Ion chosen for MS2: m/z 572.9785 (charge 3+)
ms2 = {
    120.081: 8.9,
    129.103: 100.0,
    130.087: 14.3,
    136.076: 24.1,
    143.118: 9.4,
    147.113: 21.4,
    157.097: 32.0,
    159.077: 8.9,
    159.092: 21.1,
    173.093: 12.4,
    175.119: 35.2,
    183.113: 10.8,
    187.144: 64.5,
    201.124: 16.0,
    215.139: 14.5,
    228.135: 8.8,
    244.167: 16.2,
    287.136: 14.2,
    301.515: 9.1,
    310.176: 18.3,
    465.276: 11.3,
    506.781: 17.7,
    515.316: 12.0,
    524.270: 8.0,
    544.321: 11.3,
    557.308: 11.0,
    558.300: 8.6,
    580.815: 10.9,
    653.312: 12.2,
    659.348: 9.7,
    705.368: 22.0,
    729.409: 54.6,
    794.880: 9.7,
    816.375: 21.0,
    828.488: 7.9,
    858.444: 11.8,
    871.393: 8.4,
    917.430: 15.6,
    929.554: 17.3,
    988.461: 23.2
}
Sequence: TLRADLARDPSFQAR
How sure: 90%
PTMs: none
Molecular formula: C73H121N25O23
Bonds covered: 5 of 14
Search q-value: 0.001
Measured neutral mass: 1715.914 Da
Order not fixed by the main ion series: T1-L2, R3-D5, A7-D9, P10-A14
Fragment matches: {"175.119": "y1", "705.368": "y6", "524.270": "y9++", "580.815": "y10++", "215.139": "b2", "557.308": "b5", "506.781": "b9++", "187.144": "a2", "120.081": "imm(F)"}

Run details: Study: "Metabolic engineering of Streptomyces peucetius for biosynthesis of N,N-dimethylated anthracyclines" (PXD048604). Organism: Streptomyces peucetius subsp. caesius. The protease used was trypsin. Mass spectrometer Q Exactive HF, fragmentation HCD.